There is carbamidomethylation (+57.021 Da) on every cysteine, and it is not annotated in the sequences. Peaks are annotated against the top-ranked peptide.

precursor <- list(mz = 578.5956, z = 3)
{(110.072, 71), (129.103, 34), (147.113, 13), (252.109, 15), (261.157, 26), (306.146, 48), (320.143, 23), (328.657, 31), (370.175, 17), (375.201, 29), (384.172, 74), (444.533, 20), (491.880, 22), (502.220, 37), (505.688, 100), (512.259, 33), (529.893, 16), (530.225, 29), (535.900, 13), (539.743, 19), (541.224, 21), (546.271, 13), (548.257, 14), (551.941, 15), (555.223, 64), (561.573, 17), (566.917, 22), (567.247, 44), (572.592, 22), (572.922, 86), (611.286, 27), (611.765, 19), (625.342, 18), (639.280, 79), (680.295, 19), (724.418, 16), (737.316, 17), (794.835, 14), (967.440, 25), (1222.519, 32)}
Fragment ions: immonium H = 110.072, y1-H2O = 129.103, y1 = 147.113, int HN = 252.109, y2 = 261.157, b5²⁺ = 320.143, y3 = 375.201, b6²⁺ = 384.172, b4 = 502.220, b7²⁺ = 505.688, y4 = 512.259, y8-NH3²⁺ = 539.743, y8²⁺ = 548.257, b8²⁺ = 555.223, p-H2O³⁺ = 572.592, p-NH3³⁺ = 572.922, a5 = 611.286, b9²⁺ = 611.765, y5 = 625.342, b5 = 639.280, b10²⁺ = 680.295, y6 = 724.418, b11²⁺ = 737.316, y7 = 967.440, b9 = 1222.519
Best candidate: RQGCHQY[Phospho]VIHNNK
Assignment confidence: very high, 99%
Modified residues: phosphorylation on Y7
Elemental formula: C69H109N26O23PS
Matched intensity: 73%
Neutral mass: 1732.765 Da
Stretches of unproven order: R1-C4

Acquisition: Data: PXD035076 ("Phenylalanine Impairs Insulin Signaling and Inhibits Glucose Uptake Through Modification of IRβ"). This one is from Homo sapiens. The study asks whether phenylalanine impairs insulin signalling by modifying the insulin receptor. FLAG-tagged insulin receptor was expressed in HepG2 cells grown without or with methyl-phenylalanine, immunoprecipitated and analysed by LC-MS/MS to detect phenylalanylation of lysine 1057/1079 of the receptor beta chain. Proteolysis was carried out with trypsin. Acquired on Orbitrap Fusion Lumos with HCD.